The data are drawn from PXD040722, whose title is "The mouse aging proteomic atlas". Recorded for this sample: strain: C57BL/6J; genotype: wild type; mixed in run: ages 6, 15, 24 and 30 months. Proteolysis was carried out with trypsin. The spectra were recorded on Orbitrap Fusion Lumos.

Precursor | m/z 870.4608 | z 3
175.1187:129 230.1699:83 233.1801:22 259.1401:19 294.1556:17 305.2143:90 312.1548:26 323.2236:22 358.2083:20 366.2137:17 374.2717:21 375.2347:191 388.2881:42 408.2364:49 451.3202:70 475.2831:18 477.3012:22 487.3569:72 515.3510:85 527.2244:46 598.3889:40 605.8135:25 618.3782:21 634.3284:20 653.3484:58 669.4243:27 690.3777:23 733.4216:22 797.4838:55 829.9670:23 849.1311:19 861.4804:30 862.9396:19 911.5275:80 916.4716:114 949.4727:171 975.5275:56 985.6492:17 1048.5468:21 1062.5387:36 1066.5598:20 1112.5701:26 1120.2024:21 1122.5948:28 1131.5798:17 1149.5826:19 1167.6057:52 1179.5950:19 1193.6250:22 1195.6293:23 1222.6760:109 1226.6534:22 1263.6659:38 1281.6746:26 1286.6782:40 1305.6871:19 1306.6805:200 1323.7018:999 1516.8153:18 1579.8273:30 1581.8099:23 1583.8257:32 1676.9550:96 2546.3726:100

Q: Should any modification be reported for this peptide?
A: Yes, the peptide bears a TMTpro tag on the N-terminus and oxidation on M3.

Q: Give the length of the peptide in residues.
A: The peptide has 21 residues.

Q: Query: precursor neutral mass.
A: Result 2608.361 Da; calc: (m/z − 1.00728) × 3.

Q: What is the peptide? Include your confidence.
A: [TMTpro]-PIM[Oxidation]AQNPVDPPGRPEVTDVTR
Posterior probability: 98%
Alternative assignments: -

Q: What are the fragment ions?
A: 1323.7018: y(12); 1306.6805: y(12)-NH3; 375.2347: y(3); 175.1187: y(1); 916.4716: y(8); 1222.6760: b(9)-CH4SO; 305.2143: cleaved tag; 515.3510: b(2); 911.5275: b(6)-CH4SO; 487.3569: a(2); 653.3484: y(12)-H2O²⁺; 975.5275: b(6); 797.4838: b(5)-CH4SO; 1167.6057: b(19)²⁺; 408.2364: int. PPGR; 1286.6782: b(9); 598.3889: b(3)-CH4SO; 861.4804: b(5); 669.4243: b(4)-CH4SO; 1112.5701: y(10)-NH3; 312.1548: int. PVD; 690.3777: y(6); 1226.6534: y(11); 733.4216: b(4); 374.2717: a(1); 634.3284: int. PPGRPE; 358.2083: y(3)-NH3; 259.1401: y(2)-NH3; 1305.6871: y(12)-H2O; 849.1311: p-CH4SO³⁺

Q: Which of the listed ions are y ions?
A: y1, y3, y6, y8, y11 and y12.

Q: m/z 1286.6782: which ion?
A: The peak at m/z 1286.6782 belongs to b(9), i.e. the first 9 residues (PIMAQNPVD), charge 1+.

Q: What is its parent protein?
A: Titin (Ttn, A2ASS6), residues 30721 to 30741.

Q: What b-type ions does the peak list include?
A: b2, b4, b5, b6, b9 and b19.